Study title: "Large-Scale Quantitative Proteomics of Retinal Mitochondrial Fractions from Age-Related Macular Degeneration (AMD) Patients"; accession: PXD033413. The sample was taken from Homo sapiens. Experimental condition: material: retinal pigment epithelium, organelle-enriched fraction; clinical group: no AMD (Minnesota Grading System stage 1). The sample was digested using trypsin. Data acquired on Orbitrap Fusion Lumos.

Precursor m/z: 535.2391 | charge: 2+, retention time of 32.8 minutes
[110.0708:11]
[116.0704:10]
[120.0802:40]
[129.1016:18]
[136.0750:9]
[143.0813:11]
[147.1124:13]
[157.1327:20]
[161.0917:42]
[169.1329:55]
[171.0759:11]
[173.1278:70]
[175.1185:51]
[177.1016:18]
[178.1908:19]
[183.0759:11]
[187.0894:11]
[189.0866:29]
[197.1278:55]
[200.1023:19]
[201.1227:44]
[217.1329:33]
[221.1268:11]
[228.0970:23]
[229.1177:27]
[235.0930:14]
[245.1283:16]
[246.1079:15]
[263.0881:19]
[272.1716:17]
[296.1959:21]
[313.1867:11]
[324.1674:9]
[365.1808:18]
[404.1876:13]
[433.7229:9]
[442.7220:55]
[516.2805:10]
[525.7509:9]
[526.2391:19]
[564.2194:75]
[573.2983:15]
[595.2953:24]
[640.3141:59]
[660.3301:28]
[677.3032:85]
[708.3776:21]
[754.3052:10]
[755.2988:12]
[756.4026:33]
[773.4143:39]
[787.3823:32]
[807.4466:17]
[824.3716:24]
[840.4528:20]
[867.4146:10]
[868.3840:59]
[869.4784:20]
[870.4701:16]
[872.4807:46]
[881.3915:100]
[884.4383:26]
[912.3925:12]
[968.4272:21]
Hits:
1. TSGFLC(cam)NDR (99%)
Mass error: -2.1 ppm | Matched intensity: 32% | Bonds covered: 7 of 8 | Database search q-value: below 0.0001 | Protein match: Integrin beta-4 (ITGB4, P16144) | Location: 546-554 | Measured neutral mass: 1068.464 Da | Residues the ladder does not order: N7-D8
Peaks accounted for:
- imm(F), 120.0802
- a(2)+, 161.0917
- b(2)-H2O+, 171.0759
- y(1)+, 175.1185
- b(2)+, 189.0866
- b(3)-H2O+, 228.0970
- b(3)+, 246.1079
- y(3)+, 404.1876
- precursor-H2O++, 526.2391
- y(4)+, 564.2194
- y(5)+, 677.3032
- y(6)+, 824.3716
- y(7)+, 881.3915
- y(8)+, 968.4272